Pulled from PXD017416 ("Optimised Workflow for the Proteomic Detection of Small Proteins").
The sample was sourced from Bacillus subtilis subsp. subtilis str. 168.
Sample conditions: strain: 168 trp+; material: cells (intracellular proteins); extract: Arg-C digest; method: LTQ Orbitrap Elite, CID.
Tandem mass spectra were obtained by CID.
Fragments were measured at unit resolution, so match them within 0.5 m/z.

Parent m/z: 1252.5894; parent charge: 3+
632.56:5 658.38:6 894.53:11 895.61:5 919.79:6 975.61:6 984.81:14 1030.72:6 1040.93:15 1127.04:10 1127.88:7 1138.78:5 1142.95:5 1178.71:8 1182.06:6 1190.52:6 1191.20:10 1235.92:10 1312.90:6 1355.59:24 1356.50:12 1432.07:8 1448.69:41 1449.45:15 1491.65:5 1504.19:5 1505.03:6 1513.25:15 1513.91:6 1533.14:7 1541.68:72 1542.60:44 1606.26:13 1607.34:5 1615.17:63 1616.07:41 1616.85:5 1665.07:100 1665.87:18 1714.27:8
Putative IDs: {"GNTGVVFGEWSEIQTAIEENQSKIEDYVVENDR": 0.90}
Molecular formula: C162H247N43O60
Calculated mass: 3754.7598 Da
Explained intensity: 32%
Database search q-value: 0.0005
Source protein: 2,3,4,5-tetrahydropyridine-2,6-dicarboxylate N-acetyltransferase (dapH, O34981)
Species: Bacillus subtilis
Annotated peaks: 658.38 is b7-NH3 | 894.53 is y7 | 1040.93 is y17++ | 1142.95 is y29+++ | 1190.52 is y20++ | 1355.59 is y23++ | 1432.07 is b26++ | 1541.68 is y26++ | 1615.17 is y27++